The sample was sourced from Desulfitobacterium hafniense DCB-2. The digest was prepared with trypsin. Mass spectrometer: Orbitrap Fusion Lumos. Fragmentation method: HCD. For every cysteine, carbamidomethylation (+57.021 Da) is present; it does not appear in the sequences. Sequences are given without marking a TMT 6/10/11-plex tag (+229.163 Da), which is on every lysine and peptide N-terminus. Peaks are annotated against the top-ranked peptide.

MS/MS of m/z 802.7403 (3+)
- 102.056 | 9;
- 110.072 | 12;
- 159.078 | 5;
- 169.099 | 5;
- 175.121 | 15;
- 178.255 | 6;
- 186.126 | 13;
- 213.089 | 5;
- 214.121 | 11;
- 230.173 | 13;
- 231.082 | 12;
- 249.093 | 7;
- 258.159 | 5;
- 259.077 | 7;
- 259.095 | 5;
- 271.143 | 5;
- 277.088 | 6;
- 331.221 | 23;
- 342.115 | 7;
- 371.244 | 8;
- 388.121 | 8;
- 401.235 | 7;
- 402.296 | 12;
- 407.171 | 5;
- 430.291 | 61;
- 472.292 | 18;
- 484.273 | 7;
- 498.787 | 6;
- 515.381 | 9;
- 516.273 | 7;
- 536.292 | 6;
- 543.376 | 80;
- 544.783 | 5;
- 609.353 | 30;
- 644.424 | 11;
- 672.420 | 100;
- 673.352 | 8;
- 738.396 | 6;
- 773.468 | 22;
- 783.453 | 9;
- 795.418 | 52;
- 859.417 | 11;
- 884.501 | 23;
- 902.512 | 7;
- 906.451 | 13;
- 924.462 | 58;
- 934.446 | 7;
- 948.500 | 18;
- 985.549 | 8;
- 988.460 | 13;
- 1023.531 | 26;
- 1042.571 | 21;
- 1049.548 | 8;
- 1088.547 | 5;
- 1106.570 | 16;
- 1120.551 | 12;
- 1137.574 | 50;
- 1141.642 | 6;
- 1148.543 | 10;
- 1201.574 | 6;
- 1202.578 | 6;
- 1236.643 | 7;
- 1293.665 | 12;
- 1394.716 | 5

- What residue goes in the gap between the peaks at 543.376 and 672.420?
  A difference of 129.044 is observed; it matches glutamate (E), residue mass 129.043.

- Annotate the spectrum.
  y1 175.121; y4 536.292; y5 673.352; y7 859.417; y8 988.460; y10 1201.574; b1 331.221; b2 430.291; b3 543.376; b4 672.420; b6 948.500; b7 1049.548; b8 1106.570; y2-CH4SO 258.159; y3-CH4SO 371.244; y4-CH4SO 472.292; y5-CH4SO 609.353; y6-CH4SO 738.396; y7-CH4SO 795.418; y8-CH4SO 924.462; y9-CH4SO 1023.531; y10-CH4SO 1137.574; y11-CH4SO 1236.643; y12-CH4SO 1293.665; y13-CH4SO 1394.716; b5-H2O 783.453; b6-CH4SO 884.501; b7-CH4SO 985.549; b8-CH4SO 1042.571; b9-CH4SO 1141.642; a2 402.296; a3 515.381; a4 644.424; int TG 159.078; int VN-CO 186.126; int VN 214.121; int M(ox)T-H2O 231.082; int M(ox)T 249.093; int EM(ox)-H2O 259.077; int EE 259.095; int GVN 271.143; int EM(ox) 277.088; E immonium 102.056; H immonium 110.072; tag ion 230.173; y10 isotope 1202.578

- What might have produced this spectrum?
  TVLEEM(ox)TGVNVEGEHTLM(ox)R (confidence 99%)